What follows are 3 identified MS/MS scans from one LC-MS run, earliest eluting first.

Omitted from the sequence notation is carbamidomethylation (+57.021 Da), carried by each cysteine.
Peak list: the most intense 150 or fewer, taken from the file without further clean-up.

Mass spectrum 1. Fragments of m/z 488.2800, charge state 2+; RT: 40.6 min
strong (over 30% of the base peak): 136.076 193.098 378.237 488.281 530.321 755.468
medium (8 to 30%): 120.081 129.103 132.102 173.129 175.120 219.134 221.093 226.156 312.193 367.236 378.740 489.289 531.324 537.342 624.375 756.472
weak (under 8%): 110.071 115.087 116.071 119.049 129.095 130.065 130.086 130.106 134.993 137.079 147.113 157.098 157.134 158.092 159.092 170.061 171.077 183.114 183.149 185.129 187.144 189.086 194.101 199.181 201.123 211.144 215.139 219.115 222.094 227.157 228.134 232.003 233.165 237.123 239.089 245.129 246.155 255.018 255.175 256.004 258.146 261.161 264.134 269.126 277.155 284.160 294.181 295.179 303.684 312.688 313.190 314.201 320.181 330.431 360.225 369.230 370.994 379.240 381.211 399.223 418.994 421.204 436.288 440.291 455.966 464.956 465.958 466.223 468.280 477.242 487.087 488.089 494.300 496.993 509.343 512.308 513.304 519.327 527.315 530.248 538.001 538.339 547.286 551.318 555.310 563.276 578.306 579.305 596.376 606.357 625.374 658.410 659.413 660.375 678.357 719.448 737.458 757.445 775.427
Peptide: GYPKPLTSL (0.98)
Ion assignments: 132.102 -> y1 +L, 219.134 -> y2 +S, 320.181 -> y3 +T, 530.321 -> y5 +PL, 658.410 -> y6 +K, 755.468 -> y7 +P, 378.237 -> y7^2+, 221.093 -> b2 +GY, 201.123 -> y2-H2O, 512.308 -> y5-H2O, 737.458 -> y7-H2O, 369.230 -> y7-H2O^2+, 193.098 -> a2, 488.281 -> prec^2+, 171.077 -> internal-TS-H2O, 183.149 -> internal-PL-CO, 187.144 -> internal-LT-CO, 189.086 -> internal-TS, 211.144 -> internal-PL, 215.139 -> internal-LT, 226.156 -> internal-PK, 294.181 -> internal-PLT-H2O, 312.193 -> internal-PLT, 399.223 -> internal-PLTS, 440.291 -> internal-KPLT, 537.342 -> internal-PKPLT, 624.375 -> internal-PKPLTS, 136.076 -> imm. Y, 137.079 -> imm. Y isotope, 194.101 -> a2 isotope, 222.094 -> b2 isotope, 227.157 -> internal-PK isotope, 378.740 -> y7^2+ isotope, 379.240 -> y7^2+ 2nd isotope, 531.324 -> y5 isotope, 625.374 -> internal-PKPLTS isotope, 659.413 -> y6 isotope, 756.472 -> y7 isotope

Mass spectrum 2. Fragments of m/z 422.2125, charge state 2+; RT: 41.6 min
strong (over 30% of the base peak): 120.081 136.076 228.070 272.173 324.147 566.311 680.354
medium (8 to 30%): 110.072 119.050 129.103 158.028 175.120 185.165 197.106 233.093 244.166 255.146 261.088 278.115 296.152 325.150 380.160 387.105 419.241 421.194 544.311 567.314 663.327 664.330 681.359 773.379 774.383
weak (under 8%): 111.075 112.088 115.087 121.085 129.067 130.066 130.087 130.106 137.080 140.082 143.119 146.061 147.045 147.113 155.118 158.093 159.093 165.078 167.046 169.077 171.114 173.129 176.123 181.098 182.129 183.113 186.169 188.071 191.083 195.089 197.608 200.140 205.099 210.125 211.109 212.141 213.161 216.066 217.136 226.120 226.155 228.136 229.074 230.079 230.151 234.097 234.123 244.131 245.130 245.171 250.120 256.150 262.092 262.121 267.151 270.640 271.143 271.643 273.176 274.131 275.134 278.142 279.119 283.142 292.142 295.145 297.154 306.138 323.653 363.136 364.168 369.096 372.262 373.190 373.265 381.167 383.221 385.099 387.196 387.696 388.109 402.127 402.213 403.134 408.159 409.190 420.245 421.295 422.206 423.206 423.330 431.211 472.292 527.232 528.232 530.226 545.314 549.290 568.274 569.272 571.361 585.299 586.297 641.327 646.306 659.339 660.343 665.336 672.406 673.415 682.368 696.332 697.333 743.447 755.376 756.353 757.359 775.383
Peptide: YNFFPR (0.99)
Ion assignments: 175.120 -> y1 +R, 272.173 -> y2 +P, 419.241 -> y3 +F, 566.311 -> y4 +F, 680.354 -> y5 +N, 278.115 -> b2 +YN, 158.093 -> y1-NH3, 255.146 -> y2-NH3, 402.213 -> y3-NH3, 663.327 -> y5-NH3, 261.088 -> b2-NH3, 408.159 -> b3-NH3, 250.120 -> a2, 217.136 -> internal-FP-CO, 234.123 -> internal-NF-CO, 245.130 -> internal-FP, 262.121 -> internal-NF, 267.151 -> internal-FF-CO, 295.145 -> internal-FF, 409.190 -> internal-NFF, 112.088 -> imm. R-NH3, 120.081 -> imm. F, 136.076 -> imm. Y, 121.085 -> imm. F isotope, 137.080 -> imm. Y isotope, 176.123 -> y1 isotope, 256.150 -> y2-NH3 isotope, 262.092 -> b2-NH3 isotope, 273.176 -> y2 isotope, 279.119 -> b2 isotope, 420.245 -> y3 isotope, 567.314 -> y4 isotope, 664.330 -> y5-NH3 isotope, 665.336 -> y5-NH3 2nd isotope, 681.359 -> y5 isotope, 682.368 -> y5 2nd isotope

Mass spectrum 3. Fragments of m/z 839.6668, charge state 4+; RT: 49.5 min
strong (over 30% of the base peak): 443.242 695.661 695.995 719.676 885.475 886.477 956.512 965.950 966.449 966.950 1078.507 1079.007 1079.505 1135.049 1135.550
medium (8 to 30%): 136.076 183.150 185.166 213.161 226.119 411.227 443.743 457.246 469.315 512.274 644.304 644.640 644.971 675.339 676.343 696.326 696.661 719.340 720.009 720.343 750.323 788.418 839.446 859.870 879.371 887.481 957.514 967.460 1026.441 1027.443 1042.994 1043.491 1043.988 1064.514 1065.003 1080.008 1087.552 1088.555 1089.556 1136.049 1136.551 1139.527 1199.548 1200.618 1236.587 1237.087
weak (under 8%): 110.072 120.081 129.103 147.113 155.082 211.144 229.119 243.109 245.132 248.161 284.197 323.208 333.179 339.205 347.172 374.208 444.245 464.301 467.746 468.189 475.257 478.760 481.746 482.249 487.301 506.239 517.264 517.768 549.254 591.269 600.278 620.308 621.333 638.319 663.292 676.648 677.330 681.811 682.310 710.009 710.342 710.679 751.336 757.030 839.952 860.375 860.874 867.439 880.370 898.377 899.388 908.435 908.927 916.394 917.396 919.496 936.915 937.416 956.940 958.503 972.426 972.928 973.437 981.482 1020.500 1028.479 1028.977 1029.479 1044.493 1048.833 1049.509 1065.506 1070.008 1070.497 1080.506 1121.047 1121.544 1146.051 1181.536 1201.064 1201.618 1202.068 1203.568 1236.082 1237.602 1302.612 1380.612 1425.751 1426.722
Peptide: LVAAHEFGHAMGLEHSQDPGALMAPIYTYTK (0.99)
Ion assignments: 147.113 -> y1 +K, 248.161 -> y2 +T, 411.227 -> y3 +Y, 512.274 -> y4 +T, 675.339 -> y5 +Y, 788.418 -> y6 +I, 885.475 -> y7 +P, 443.242 -> y7^2+, 956.512 -> y8 +A, 478.760 -> y8^2+, 1087.552 -> y9 +M, 1425.751 -> y13, 213.161 -> b2 +LV, 284.197 -> b3 +A, 621.333 -> b6 +AHE, 481.746 -> b9^2+ +FGH, 517.264 -> b10^2+ +A, 908.435 -> b17^2+, 965.950 -> b18^2+ +D, 644.304 -> b18^3+, 676.648 -> b19^3+ +P, 1042.994 -> b20^2+ +G, 695.661 -> b20^3+, 1078.507 -> b21^2+ +A, 719.340 -> b21^3+, 1135.049 -> b22^2+ +L, 757.030 -> b22^3+, 1236.082 -> b24^2+ +MA, 129.103 -> y1-H2O, 1203.568 -> b12-H2O, 956.940 -> b18-H2O^2+, 185.166 -> a2, 155.082 -> internal-PG, 183.150 -> internal-PI-CO, 211.144 -> internal-PI, 226.119 -> internal-PGA, 245.132 -> internal-LM, 339.205 -> internal-PGAL, 374.208 -> internal-PIY, 468.189 -> internal-HSQD, 475.257 -> internal-PIYT, 638.319 -> internal-PIYTY, 110.072 -> imm. H, 120.081 -> imm. F, 136.076 -> imm. Y, 443.743 -> y7^2+ isotope, 444.245 -> y7^2+ 2nd isotope, 482.249 -> b9^2+ isotope, 517.768 -> b10^2+ isotope, 644.640 -> b18^3+ isotope, 644.971 -> b18^3+ 2nd isotope, 676.343 -> y5 isotope, 695.995 -> b20^3+ isotope, 696.326 -> b20^3+ 2nd isotope, 696.661 -> b20^3+ 3rd isotope, 719.676 -> b21^3+ isotope, 720.009 -> b21^3+ 2nd isotope, 720.343 -> b21^3+ 3rd isotope, 886.477 -> y7 isotope, 887.481 -> y7 2nd isotope, 957.514 -> y8 isotope, 966.449 -> b18^2+ isotope, 966.950 -> b18^2+ 2nd isotope, 1043.491 -> b20^2+ isotope, 1043.988 -> b20^2+ 2nd isotope, 1044.493 -> b20^2+ 3rd isotope, 1079.007 -> b21^2+ isotope, 1079.505 -> b21^2+ 2nd isotope, 1080.008 -> b21^2+ 3rd isotope, 1088.555 -> y9 isotope, 1089.556 -> y9 2nd isotope, 1135.550 -> b22^2+ isotope, 1136.049 -> b22^2+ 2nd isotope, 1136.551 -> b22^2+ 3rd isotope, 1236.587 -> b24^2+ isotope, 1237.087 -> b24^2+ 2nd isotope

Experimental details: The sample analysed here came from Homo sapiens. The spectra were recorded with HCD fragmentation.